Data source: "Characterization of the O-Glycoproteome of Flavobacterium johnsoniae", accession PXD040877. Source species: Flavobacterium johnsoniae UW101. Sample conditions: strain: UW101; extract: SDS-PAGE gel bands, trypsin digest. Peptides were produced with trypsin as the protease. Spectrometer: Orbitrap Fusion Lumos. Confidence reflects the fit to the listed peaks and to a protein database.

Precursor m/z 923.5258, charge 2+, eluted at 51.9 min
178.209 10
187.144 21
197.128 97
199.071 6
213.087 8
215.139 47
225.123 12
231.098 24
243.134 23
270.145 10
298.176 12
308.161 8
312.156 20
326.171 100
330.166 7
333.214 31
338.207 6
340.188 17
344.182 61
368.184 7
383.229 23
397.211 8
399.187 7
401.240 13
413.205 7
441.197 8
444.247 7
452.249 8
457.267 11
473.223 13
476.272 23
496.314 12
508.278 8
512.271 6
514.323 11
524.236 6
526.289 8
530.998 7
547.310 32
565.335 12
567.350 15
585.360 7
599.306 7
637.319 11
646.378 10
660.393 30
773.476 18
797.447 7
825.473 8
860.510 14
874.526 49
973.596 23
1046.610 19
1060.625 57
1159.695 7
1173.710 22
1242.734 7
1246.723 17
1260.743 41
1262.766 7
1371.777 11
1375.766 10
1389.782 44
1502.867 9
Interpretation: LTEIESLSVTLLAE[+14.0157]SVK
Confidence: strong, 90%
Modifications: methylation on E14; Chemical formula: C82H144N18O29; Monoisotopic mass: 1845.0347 Da; Cleavages seen: 13 of 16; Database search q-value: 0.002; Protein: Lipid/polyisoprenoid-binding YceI-like domain-containing protein (Fjoh_1780, A5FJ04); Organism: Flavobacterium johnsoniae; Precursor neutral mass: 1845.037 Da; Residues whose order the peaks leave open: L1-T2, S15-K17
Assigned peaks: {"a2": 187.144, "b2-H2O": 197.128, "int TE-H2O": 213.087, "b2": 215.139, "int EI-H2O": 225.123, "int TE": 231.098, "int EI": 243.134, "int IES-H2O": 312.156, "b3-H2O": 326.171, "int IES": 330.166, "y3": 333.214, "b3": 344.182, "int LSVT": 401.240, "b4": 457.267, "int TEIE": 473.223, "y4": 476.272, "y5": 547.310, "y6": 660.393, "y7": 773.476, "y8": 874.526, "y9": 973.596, "y10": 1060.625, "y11": 1173.710, "y12-H2O": 1242.734, "y12": 1260.743, "y13-H2O": 1371.777, "y13": 1389.782, "y14": 1502.867}